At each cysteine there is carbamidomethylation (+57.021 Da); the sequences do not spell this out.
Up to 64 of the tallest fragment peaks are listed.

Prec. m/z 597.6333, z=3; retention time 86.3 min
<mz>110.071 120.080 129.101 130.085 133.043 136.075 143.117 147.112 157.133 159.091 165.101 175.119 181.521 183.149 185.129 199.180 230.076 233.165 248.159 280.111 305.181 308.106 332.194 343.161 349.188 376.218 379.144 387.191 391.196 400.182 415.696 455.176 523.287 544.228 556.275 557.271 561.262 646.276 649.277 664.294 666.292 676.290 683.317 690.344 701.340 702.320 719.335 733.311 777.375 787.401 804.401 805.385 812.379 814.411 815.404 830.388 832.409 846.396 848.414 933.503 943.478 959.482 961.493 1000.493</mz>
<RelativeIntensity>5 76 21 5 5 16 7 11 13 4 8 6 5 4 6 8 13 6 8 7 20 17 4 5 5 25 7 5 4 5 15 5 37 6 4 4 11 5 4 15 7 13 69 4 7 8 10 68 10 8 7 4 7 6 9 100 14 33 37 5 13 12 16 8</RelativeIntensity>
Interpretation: ALKFDDTGLFCFAGTK 0.99
Modified residues: only the fixed ones | Mass error: +4.0 ppm | Share of listed intensity explained: 60% | Protein match: Myosin F (TGME49_278870, A0A125YRU2) | Observed mass: 1789.878 Da
Marked peaks: 120.08 [imm. F], 129.10 [y1-H2O], 130.09 [y1-NH3], 133.04 [imm. C(cam)], 147.11 [y1], 157.13 [a2], 185.13 [b2], 248.16 [y2], 280.11 [int. FC-CO], 305.18 [y3], 308.11 [int. FC], 376.22 [y4], 379.14 [int. CFA], 387.19 [b7-H2O²⁺], 391.20 [int. KFD], 415.70 [y7²⁺], 455.18 [int. FCF], 523.29 [y5], 666.29 [y12²⁺], 683.32 [y6], 690.34 [b6], 812.38 [y7-H2O], 830.39 [y7], 848.41 [b8], 933.50 [a9], 943.48 [y8], 961.49 [b9], 1000.49 [y9]

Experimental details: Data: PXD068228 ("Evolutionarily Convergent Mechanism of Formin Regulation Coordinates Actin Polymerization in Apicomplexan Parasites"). Species: Toxoplasma gondii ME49. Digest: trypsin. MS instrument: Orbitrap Eclipse.